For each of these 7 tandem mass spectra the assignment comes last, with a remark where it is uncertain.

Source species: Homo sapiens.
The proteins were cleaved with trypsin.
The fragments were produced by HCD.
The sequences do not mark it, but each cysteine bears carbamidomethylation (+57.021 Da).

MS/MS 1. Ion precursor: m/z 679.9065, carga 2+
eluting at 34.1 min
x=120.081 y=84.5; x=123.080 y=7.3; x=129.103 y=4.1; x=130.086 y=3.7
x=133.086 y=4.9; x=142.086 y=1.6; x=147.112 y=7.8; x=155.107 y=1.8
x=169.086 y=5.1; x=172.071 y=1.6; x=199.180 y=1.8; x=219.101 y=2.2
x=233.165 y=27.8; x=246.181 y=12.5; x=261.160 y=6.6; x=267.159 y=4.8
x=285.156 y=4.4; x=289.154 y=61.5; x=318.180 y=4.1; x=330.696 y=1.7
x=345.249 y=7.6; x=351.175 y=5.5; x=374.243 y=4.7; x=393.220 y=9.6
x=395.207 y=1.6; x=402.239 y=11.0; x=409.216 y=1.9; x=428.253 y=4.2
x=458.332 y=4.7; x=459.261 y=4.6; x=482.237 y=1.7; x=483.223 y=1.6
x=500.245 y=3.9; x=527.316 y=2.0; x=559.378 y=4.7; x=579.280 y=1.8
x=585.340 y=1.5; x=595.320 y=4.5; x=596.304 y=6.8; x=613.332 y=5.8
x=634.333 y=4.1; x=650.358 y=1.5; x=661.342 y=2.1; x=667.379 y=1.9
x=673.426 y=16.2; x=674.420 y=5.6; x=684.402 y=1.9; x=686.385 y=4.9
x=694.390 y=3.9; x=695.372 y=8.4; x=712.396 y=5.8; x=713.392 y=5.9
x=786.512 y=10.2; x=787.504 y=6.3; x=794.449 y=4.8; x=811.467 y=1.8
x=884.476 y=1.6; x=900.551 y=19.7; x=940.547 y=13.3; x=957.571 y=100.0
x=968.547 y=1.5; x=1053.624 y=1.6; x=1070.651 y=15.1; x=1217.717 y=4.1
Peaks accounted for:
mz,ion
957.571,y9
120.081,imm. F
289.154,b2
900.551,y8
673.426,y6
1070.651,y10
940.547,y9-NH3
246.181,y2
402.239,b3
786.512,y7
147.112,y1
345.249,y3
261.160,a2
686.385,b6
374.243,a3
559.378,y5
458.332,y4
459.261,b4
285.156,internal-IGN
428.253,internal-NTLV
129.103,y1-H2O
1217.717,y11
318.180,internal-FIG
130.086,y1-NH3
527.316,y10-NH3++
1053.624,y10-NH3
142.086,b1
172.071,internal-GN
Suggested sequence: (ac)-VFIGNLNTLVVK
Estimated probability: 99%
Modified residues: acetylation on the N-terminus; Elemental formula: C64H107N15O17; Monoisotopic mass: 1357.7969 Da

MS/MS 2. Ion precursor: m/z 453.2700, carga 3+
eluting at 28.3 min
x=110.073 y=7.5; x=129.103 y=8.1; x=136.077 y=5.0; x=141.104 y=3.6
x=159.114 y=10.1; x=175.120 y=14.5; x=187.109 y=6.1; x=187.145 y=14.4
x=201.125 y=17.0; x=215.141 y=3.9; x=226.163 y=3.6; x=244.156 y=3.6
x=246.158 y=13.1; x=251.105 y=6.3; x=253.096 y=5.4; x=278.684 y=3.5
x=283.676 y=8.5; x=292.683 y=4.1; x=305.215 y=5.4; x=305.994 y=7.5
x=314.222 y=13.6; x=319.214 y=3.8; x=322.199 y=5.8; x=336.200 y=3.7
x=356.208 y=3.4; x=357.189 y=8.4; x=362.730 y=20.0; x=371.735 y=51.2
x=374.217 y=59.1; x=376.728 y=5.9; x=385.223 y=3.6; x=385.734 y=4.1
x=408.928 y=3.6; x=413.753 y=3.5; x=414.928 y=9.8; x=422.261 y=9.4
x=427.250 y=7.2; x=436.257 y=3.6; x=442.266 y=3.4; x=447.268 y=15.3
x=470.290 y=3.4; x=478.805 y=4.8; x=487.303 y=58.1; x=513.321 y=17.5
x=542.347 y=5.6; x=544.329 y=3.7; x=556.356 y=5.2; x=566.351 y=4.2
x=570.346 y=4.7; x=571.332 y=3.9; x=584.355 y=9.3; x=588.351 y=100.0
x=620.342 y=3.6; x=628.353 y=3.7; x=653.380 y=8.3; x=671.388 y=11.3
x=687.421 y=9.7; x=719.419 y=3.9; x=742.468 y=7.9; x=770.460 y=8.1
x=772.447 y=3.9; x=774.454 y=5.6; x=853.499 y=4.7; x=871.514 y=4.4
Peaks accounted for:
mz,ion
588.351,y5
374.217,y3
487.303,y4
513.321,b4
201.125,a2
447.268,precursor-H2O+++
175.120,y1
187.145,internal-TI-CO
246.158,y2
671.388,b6
159.114,internal-SV-CO
414.928,y11+++
687.421,y6
584.355,b5
283.676,b5-H2O++
357.189,y3-NH3
653.380,b6-H2O
770.460,b7
742.468,a7
427.250,b8-H2O++
187.109,internal-SV
376.728,b7-H2O++
774.454,y7
853.499,b8-H2O
570.346,y5-H2O
871.514,b8
566.351,b5-H2O
292.683,b5++
385.734,b7++
215.141,internal-TI
571.332,y5-NH3
336.200,b6++
385.223,b3
244.156,y4++
436.257,b8++
356.208,y3-H2O
Suggested sequence: DLRKASVTIQAR
Estimated probability: 99%
Modified residues: none; Elemental formula: C57H104N20O18; Monoisotopic mass: 1356.7837 Da; From protein: Coiled-coil domain-containing protein 6 (CCDC6, Q16204)

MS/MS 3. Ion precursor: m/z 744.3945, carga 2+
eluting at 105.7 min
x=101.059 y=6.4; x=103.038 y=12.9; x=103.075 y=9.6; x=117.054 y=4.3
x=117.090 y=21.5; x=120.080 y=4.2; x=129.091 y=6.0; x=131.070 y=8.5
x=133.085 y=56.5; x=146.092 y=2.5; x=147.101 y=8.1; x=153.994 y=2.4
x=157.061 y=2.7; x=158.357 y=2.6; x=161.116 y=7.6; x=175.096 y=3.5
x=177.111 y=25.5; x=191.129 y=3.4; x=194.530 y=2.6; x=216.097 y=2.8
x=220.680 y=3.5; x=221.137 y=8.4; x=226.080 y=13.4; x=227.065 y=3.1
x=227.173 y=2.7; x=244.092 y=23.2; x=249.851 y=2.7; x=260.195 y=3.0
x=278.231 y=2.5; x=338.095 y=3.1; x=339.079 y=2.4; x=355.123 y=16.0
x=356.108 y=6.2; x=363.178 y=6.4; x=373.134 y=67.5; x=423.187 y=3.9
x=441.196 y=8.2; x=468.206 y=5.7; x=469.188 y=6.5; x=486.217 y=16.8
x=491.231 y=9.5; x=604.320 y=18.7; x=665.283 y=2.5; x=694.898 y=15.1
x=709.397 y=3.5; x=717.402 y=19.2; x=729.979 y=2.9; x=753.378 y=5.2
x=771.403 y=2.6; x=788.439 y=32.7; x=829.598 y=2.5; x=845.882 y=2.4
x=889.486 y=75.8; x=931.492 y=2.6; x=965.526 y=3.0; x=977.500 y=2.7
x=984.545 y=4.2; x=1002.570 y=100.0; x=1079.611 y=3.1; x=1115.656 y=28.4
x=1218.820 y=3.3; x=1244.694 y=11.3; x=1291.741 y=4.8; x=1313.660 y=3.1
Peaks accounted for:
mz,ion
1002.570,y9
889.486,y8
373.134,b3
788.439,y7
1115.656,y10
244.092,b2
717.402,y6
604.320,y5
486.217,b4
355.123,b3-H2O
226.080,b2-H2O
1244.694,y11
491.231,y4
469.188,b4-NH3
363.178,y3
356.108,b3-NH3
468.206,b4-H2O
753.378,b7-H2O
1313.660,b12
227.065,b2-NH3
216.097,a2
227.173,internal-IL
Suggested sequence: (ac)-SNEILTAIIQGMR
Estimated probability: 99%
Modified residues: acetylation on the N-terminus; Elemental formula: C63H110N18O21S; Monoisotopic mass: 1486.7814 Da; From protein: Importin subunit beta-1 (KPNB1, Q14974)

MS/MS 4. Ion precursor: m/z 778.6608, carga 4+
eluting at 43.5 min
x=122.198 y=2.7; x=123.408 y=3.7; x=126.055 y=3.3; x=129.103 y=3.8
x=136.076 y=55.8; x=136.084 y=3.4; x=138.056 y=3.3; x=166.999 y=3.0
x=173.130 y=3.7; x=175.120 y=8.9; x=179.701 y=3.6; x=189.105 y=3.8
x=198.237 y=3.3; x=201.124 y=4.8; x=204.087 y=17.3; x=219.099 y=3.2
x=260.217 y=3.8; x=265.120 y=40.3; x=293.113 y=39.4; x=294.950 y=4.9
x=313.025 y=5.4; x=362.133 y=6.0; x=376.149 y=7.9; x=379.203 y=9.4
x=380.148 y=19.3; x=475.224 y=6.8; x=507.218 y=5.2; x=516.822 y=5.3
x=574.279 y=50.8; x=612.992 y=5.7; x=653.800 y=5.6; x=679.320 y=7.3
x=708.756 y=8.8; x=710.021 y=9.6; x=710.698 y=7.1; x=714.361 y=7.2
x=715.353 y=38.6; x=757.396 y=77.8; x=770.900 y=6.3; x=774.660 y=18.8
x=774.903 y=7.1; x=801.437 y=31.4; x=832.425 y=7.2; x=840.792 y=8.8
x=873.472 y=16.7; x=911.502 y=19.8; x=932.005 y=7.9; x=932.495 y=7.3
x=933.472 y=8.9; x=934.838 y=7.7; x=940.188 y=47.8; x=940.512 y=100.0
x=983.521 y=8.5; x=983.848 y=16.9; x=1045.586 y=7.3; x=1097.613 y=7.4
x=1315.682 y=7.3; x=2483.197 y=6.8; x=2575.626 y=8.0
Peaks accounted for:
mz,ion
757.396,y6
136.076,imm. Y
940.188,y25+++
265.120,a2
293.113,b2
801.437,y21+++
380.148,b3
873.472,y23+++
710.021,b19+++
379.203,y6++
175.120,y1
1097.613,y9
1045.586,y18++
475.224,b4-H2O
362.133,b3-H2O
201.124,internal-SL
173.130,internal-SL-CO
Suggested sequence: YESLTDPSKLDSGKELHINLIPNKQDR with an M+1 precursor
Estimated probability: 90%
Modified residues: none; Elemental formula: C135H220N38O46; Monoisotopic mass: 3109.6044 Da; From protein: Heat shock protein HSP 90-alpha (HSP90AA1, P07900)

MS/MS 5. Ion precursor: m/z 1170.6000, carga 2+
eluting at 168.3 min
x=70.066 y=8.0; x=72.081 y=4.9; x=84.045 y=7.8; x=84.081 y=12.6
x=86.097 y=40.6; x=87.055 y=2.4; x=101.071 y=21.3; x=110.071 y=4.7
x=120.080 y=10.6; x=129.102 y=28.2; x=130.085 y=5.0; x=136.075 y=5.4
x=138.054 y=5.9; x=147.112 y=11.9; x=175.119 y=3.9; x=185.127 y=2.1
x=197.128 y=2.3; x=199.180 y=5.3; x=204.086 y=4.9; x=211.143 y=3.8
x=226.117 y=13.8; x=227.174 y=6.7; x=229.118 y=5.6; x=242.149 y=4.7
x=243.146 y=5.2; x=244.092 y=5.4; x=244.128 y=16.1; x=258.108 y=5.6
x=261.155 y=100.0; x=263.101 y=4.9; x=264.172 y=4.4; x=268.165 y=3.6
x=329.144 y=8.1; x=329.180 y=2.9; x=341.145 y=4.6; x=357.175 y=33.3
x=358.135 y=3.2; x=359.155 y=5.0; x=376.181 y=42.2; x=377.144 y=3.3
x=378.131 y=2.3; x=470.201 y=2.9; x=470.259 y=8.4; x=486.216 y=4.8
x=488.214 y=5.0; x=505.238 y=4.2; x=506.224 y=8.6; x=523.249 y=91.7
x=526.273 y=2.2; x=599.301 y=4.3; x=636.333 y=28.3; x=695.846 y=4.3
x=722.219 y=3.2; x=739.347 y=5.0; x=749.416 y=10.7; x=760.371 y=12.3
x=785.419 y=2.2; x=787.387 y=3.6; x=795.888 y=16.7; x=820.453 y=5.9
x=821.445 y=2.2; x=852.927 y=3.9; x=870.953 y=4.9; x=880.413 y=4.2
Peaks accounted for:
mz,ion
261.155,y2
523.249,y4
376.181,y3
86.097,imm. L/I
357.175,b3
636.333,y5
129.102,y1-H2O
101.071,imm. Q
795.888,b14++
244.128,y2-NH3
84.081,imm. K-NH3
760.371,b13++
147.112,y1
749.416,y6
120.080,imm. F
506.224,y4-NH3
470.259,b4
329.144,internal-QEA
84.045,imm. E-H2O
227.174,internal-LI
820.453,y7
258.108,internal-QE
229.118,b2
244.092,internal-DQ
199.180,internal-LI-CO
243.146,y2-H2O
130.085,y1-NH3
359.155,y3-NH3
870.953,y15++
263.101,internal-FD
486.216,internal-DQLE
110.071,imm. H
242.149,internal-QL
695.846,b12++
599.301,b5
505.238,y4-H2O
377.144,internal-FDN
329.180,a3
87.055,imm. N
185.127,internal-AL
Suggested sequence: IDQLEGDHQLIQEALIFDNK with an M+1 precursor
Estimated probability: 90%
Modified residues: none; Elemental formula: C103H163N27O35; Monoisotopic mass: 2338.1805 Da; From protein: Alpha-actinin-1 (ACTN1, P12814)

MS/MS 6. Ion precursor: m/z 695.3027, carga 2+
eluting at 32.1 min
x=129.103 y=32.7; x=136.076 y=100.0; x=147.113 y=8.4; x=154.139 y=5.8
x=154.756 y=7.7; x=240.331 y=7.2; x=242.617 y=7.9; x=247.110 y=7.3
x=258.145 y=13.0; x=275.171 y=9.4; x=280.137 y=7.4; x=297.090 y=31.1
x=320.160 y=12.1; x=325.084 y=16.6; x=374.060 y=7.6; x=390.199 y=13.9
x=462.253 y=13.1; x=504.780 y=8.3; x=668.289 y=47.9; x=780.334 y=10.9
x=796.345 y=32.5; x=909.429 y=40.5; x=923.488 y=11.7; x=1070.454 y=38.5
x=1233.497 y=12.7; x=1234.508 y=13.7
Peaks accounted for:
mz,ion
136.076,imm. Y
668.289,y5
1070.454,y8
129.103,a2
390.199,y3
1234.508,y9 M+1
258.145,y2-NH3
1233.497,y9
320.160,b3
275.171,y2
147.113,y1
Suggested sequence: GVYCLQ(deam)YDDQK
Estimated probability: 65%
Also possible: GVYCLQYDDQK with an M+1 precursor [35%]
From protein: F-box/WD repeat-containing protein 1A (BTRC, Q9Y297)

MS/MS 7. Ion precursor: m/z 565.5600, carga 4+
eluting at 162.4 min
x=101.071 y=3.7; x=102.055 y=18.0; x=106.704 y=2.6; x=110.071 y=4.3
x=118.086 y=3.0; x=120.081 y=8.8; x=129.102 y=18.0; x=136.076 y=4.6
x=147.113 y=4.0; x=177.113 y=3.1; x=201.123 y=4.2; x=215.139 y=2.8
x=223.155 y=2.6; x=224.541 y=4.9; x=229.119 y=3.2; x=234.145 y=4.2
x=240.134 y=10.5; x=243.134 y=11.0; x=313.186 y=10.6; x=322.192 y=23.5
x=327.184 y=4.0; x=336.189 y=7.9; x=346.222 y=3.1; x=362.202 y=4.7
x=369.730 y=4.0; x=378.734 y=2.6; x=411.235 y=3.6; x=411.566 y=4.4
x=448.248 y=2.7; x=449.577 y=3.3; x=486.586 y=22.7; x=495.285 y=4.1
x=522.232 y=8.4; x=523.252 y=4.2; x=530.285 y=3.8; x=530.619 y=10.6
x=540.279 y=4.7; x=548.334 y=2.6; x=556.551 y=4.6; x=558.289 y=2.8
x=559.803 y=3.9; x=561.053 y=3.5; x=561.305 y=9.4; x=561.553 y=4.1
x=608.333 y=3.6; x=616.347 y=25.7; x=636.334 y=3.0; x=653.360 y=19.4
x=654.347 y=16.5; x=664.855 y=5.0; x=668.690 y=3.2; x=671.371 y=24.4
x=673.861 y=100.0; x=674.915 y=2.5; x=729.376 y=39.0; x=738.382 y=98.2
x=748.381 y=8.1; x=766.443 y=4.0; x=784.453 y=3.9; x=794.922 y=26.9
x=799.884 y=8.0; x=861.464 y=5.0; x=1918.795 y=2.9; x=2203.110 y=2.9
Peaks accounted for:
mz,ion
673.861,y11++
738.382,y12++
729.376,y12-H2O++
794.922,y13++
616.347,y10++
671.371,b6
653.360,b6-H2O
129.102,y1-H2O
102.055,imm. E
654.347,b6-NH3
243.134,internal-LE
240.134,b2-NH3
561.305,precursor-NH3++++
120.081,b2-H2O++
748.381,y6
336.189,b6++
664.855,y11-H2O++
861.464,y7
540.279,b5-H2O
362.202,y3
411.566,y10+++ M+1
201.123,internal-SL
234.145,y2
495.285,y8++
561.553,precursor-NH3++++ M+1
147.113,y1
766.443,b7-H2O
327.184,b6-H2O++
559.803,y9++
784.453,b7
530.285,y13+++
101.071,a1
411.235,y10+++
561.053,precursor-H2O++++
449.577,y11+++
229.119,internal-N(deam)L
558.289,b5
215.139,internal-LE-CO
448.248,b8-H2O++
Suggested sequence: QKVDSLLEN(deam)LEKIEKEQSK
Estimated probability: 99%
Modified residues: deamidation on N9; Elemental formula: C97H167N25O36; Monoisotopic mass: 2258.2006 Da